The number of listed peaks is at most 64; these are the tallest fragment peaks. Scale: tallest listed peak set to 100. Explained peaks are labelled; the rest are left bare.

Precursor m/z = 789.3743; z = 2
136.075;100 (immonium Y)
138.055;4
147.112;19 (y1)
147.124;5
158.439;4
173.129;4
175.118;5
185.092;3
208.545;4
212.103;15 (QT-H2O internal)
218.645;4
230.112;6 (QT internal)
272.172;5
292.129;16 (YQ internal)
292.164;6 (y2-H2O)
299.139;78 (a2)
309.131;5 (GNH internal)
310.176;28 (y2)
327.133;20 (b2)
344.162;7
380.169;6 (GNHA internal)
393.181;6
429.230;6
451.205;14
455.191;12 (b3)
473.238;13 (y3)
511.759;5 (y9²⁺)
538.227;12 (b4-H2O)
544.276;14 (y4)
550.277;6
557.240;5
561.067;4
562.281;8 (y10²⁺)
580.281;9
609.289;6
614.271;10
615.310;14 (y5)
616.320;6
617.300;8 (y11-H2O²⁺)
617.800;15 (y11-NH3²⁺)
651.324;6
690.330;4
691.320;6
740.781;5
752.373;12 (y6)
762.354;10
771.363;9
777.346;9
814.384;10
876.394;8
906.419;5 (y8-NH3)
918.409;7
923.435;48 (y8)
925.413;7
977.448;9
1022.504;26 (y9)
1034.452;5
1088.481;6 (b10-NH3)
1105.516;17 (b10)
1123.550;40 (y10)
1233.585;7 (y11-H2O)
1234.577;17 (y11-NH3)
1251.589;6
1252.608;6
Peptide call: YYQTVGNHAAYYK
ID confidence: secure
Alternative assignments: -
Mods: none | Chemical formula: C74H100N18O21 | Protein match: 26S proteasome non-ATPase regulatory subunit 13 (PSMD13, A0A6J2BRD9) | Residues: 162-174 | Taxon: Zalophus californianus | Measured neutral mass: 1576.734 Da | Residues whose order the peaks leave open: G6-N7

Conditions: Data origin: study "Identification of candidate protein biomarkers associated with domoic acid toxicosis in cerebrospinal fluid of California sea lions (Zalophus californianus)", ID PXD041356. In terms of species, the sample is from Zalophus californianus. Conditions of this sample: material: cerebrospinal fluid; setting: stranded animals in rehabilitation, collected post-mortem. For digestion, trypsin was used. Data acquired on Orbitrap Fusion Lumos.